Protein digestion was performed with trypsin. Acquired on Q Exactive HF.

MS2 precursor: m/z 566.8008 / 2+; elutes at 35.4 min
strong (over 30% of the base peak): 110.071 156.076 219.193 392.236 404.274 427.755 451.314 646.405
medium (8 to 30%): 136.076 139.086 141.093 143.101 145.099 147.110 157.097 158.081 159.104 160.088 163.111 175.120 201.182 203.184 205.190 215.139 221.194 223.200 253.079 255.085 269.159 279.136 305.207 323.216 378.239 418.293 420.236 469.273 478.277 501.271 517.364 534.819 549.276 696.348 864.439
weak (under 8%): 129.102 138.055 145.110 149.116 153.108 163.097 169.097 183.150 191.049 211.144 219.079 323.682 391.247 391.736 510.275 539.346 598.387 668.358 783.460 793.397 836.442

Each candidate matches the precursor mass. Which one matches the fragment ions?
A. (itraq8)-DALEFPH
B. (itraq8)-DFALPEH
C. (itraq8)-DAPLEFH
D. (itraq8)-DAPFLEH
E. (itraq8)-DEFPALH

Candidate E. Totals of matched b and y ions: 2 for A, 2 for B, 2 for C, 2 for D and 7 for E.

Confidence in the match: very high, 98%
Identified fragments:
immonium H: 110.071
y(1): 156.076
y(2): 269.159
b(1): 420.236
b(2): 549.276
a(3): 668.358
b(3): 696.348
b(4): 793.397
a(5): 836.442
b(5): 864.439